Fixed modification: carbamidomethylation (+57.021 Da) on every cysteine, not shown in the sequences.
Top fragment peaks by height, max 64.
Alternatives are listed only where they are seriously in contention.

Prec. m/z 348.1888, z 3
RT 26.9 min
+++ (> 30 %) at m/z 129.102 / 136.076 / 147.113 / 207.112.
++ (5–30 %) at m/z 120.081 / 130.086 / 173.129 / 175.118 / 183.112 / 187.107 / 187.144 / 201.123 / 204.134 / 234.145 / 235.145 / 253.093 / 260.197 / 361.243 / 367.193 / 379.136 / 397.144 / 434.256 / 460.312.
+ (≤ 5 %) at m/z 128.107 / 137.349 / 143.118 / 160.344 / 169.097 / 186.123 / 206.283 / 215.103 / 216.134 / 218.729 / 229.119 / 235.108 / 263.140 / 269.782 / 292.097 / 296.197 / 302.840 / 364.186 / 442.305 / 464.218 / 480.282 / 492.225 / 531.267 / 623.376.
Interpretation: DHGSLVSLSK [firm]
PTMs: none | Formula: C44H75N13O16 | Calculated monoisotopic mass: 1041.5455 Da | Backbone bonds with an ion: 5 of 9 | Protein match: NADH dehydrogenase (ndh, B4EVE9) | Position in protein: 362-371 | Protein's organism: Proteus mirabilis | Neutral mass: 1041.545 Da
Peak assignments:
* 129.102 = y1-H2O
* 130.086 = y1-NH3
* 147.113 = y1
* 216.134 = y2-H2O
* 234.145 = y2
* 253.093 = b2
* 379.136 = b4-H2O
* 397.144 = b4
* 434.256 = y4
* 492.225 = b5-H2O

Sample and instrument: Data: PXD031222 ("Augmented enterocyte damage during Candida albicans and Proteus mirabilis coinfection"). Species listed for the study: Candida albicans and Proteus mirabilis HI4320. Pellets were bead-beaten in SDS lysis buffer; supernatants were concentrated on C4 SPE. Proteins were reduced, alkylated, acetone-precipitated and digested with trypsin/LysC. Nano-LC on a 50 cm C18 column, positive ESI, Q Exactive HF data-dependent Top15 HCD, label-free. The sample: strain: HI4320; medium: KBM cell culture medium; treatment: none (unconditioned medium); time: 5 h. The peptides result from digestion with trypsin. Data were collected on Q Exactive HF.